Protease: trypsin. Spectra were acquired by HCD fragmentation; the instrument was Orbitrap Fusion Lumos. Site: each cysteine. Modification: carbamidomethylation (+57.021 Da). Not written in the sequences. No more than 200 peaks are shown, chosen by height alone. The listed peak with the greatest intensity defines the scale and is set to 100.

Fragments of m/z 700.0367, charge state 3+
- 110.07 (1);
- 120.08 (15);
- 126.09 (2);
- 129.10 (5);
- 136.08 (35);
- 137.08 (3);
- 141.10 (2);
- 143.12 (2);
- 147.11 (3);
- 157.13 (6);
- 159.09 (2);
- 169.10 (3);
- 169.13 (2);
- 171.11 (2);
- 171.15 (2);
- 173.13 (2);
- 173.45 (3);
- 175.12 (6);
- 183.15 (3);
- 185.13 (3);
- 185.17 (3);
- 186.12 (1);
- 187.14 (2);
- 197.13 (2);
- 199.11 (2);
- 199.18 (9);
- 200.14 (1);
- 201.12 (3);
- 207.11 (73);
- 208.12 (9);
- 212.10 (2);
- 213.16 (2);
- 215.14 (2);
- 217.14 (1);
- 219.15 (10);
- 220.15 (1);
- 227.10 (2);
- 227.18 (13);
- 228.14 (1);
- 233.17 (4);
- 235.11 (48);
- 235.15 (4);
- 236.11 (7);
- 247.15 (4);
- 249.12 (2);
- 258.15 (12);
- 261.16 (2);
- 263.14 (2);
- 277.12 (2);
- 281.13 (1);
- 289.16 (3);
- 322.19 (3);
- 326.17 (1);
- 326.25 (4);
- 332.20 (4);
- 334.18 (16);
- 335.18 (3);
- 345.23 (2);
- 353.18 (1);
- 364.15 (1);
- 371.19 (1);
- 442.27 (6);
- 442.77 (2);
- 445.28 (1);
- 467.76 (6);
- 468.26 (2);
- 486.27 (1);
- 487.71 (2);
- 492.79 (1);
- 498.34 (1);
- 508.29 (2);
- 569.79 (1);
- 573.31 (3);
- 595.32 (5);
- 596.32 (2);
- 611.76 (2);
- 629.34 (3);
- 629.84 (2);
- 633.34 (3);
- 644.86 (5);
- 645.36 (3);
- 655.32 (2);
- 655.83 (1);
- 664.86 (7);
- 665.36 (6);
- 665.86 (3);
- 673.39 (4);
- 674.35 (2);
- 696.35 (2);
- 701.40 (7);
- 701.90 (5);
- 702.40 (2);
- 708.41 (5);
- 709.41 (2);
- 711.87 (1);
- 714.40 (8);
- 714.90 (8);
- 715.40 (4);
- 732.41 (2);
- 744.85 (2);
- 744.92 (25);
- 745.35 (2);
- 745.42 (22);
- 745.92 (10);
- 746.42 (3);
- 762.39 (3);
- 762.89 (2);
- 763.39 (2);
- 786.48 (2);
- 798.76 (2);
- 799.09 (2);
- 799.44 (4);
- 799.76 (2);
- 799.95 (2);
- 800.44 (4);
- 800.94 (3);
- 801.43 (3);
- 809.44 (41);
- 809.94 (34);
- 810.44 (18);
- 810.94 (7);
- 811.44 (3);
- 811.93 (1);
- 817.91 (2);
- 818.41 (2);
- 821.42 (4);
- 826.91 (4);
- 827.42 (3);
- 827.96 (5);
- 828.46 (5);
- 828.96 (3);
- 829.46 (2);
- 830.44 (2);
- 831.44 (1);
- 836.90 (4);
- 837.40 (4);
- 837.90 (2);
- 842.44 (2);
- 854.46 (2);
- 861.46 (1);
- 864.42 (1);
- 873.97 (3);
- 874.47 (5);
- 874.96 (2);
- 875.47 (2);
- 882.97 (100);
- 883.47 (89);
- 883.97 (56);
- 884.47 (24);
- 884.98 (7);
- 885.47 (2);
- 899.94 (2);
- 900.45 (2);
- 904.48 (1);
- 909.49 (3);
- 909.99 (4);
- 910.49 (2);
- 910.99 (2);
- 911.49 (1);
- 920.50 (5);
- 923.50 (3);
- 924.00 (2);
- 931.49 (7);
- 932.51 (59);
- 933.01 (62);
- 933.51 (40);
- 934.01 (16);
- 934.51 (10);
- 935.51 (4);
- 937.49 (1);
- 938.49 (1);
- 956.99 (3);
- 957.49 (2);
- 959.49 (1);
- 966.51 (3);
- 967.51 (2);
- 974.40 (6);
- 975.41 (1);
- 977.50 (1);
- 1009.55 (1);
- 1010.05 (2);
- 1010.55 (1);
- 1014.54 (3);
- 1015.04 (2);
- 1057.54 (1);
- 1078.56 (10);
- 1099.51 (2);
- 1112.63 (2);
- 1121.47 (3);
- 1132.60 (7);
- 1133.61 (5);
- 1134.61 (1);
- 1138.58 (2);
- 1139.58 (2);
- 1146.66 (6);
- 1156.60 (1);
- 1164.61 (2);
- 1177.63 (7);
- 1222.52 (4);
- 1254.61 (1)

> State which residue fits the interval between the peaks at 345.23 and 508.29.
The separation is 163.06, consistent with tyrosine (Y) at residue mass 163.06.

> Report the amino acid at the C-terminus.
Arginine [R].

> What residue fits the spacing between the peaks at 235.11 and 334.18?
Observed 99.07, residue mass 99.07, matched to valine (V).

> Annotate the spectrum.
[(175.12, "y1 +R"), (345.23, "y3 +AV"), (508.29, "y4 +Y"), (595.32, "y5 +S"), (708.41, "y6 +L"), (467.76, "y8 2+ +PE"), (1132.60, "y10 +PT"), (644.86, "y11 2+ +R"), (744.92, "y13 2+ +SL"), (809.44, "y14 2+ +E"), (882.97, "y15 2+ +F"), (932.51, "y16 2+ +V"), (235.11, "b2 +AY"), (334.18, "b3 +V"), (966.51, "b8"), (1164.61, "b10 +PT"), (289.16, "y5-H2O 2+"), (800.44, "y14-H2O 2+"), (873.97, "y15-H2O 2+"), (923.50, "y16-H2O 2+"), (207.11, "a2"), (143.12, "int AV-CO"), (171.11, "int AV"), (173.13, "int SL-CO"), (199.11, "int PT"), (201.12, "int SL"), (219.15, "int VF-CO"), (227.10, "int PE"), (235.15, "int YV-CO"), (247.15, "int VF"), (249.12, "int FE-CO"), (263.14, "int YV"), (277.12, "int FE"), (364.15, "int FES"), (486.27, "int ESLR"), (120.08, "imm(F)"), (136.08, "imm(Y)"), (137.08, "imm(Y) 13C"), (208.12, "a2 13C"), (220.15, "int VF-CO 13C"), (236.11, "b2 13C"), (335.18, "b3 13C"), (468.26, "y8 2+ 13C"), (596.32, "y5 13C"), (645.36, "y11 2+ 13C"), (709.41, "y6 13C"), (745.42, "y13 2+ 13C"), (745.92, "y13 2+ 13C2"), (746.42, "y13 2+ 13C3"), (800.94, "y14-H2O 2+ 13C"), (801.43, "y14-H2O 2+ 13C2"), (809.94, "y14 2+ 13C"), (810.44, "y14 2+ 13C2"), (810.94, "y14 2+ 13C3"), (874.47, "y15-H2O 2+ 13C"), (883.47, "y15 2+ 13C"), (883.97, "y15 2+ 13C2"), (884.47, "y15 2+ 13C3"), (924.00, "y16-H2O 2+ 13C"), (933.01, "y16 2+ 13C"), (933.51, "y16 2+ 13C2"), (934.01, "y16 2+ 13C3"), (967.51, "b8 13C"), (1133.61, "y10 13C"), (1134.61, "y10 13C2")]

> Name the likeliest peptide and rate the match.
AYVFESLRPTPELSYAVR
Conf.: 99%

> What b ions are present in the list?
b2, b3, b8 and b10.

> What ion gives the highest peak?
The peak at m/z 882.97 is y15 2+: the last 15 residues (FESLRPTPELSYAVR), charge 2+.

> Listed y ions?
y1, y3, y4, y5, y6, y8, y10, y11, y13, y14, y15 and y16.